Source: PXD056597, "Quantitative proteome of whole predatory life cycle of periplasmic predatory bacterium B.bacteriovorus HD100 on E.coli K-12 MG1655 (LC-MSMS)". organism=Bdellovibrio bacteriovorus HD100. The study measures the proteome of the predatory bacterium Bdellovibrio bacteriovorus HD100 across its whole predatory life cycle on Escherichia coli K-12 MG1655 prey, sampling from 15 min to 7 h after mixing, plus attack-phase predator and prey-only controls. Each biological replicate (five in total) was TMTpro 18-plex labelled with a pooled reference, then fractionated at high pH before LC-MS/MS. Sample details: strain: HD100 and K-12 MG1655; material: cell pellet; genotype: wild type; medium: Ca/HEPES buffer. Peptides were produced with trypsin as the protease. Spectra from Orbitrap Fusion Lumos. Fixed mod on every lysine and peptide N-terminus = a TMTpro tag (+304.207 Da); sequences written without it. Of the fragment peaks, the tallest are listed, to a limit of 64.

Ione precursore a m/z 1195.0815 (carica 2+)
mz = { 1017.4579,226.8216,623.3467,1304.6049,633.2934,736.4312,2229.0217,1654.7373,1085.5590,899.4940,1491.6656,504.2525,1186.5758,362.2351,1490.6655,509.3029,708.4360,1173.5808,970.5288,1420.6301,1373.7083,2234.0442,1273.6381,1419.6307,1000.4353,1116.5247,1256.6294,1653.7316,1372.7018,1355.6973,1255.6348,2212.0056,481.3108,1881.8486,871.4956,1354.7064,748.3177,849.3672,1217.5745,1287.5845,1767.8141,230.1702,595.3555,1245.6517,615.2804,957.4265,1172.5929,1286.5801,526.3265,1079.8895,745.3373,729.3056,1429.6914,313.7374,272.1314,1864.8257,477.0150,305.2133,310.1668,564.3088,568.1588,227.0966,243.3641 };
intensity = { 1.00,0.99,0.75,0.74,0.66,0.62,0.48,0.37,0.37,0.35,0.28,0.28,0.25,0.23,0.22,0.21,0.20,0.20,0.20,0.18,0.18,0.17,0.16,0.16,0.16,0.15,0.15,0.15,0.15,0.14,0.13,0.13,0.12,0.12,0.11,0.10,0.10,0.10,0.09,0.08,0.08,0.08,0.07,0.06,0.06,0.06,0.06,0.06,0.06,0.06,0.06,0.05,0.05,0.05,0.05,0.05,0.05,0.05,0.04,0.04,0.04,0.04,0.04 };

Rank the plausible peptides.
GFNIYADSTVPATDESQNR
Conf.: high, 99%

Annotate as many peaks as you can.
504.2525 -> y4, 633.2934 -> y5, 748.3177 -> y6, 849.3672 -> y7, 1017.4579 -> y9, 1116.5247 -> y10, 1217.5745 -> y11, 1304.6049 -> y12, 1419.6307 -> y13, 1490.6655 -> y14, 1653.7316 -> y15, 362.2351 -> b1, 509.3029 -> b2, 623.3467 -> b3, 736.4312 -> b4, 899.4940 -> b5, 970.5288 -> b6, 1085.5590 -> b7, 1172.5929 -> b8, 1273.6381 -> b9, 1372.7018 -> b10, 272.1314 -> y2-NH3, 615.2804 -> y5-H2O, 1000.4353 -> y9-NH3, 1287.5845 -> y12-NH3, 1255.6348 -> b9-H2O, 481.3108 -> a2, 595.3555 -> a3, 708.4360 -> a4, 871.4956 -> a5, 1186.5758 -> parent-NH3 2+, 305.2133 -> cleaved tag, 1256.6294 -> b9-H2O 13C, 1373.7083 -> b10 13C, 1420.6301 -> y13 13C, 1491.6656 -> y14 13C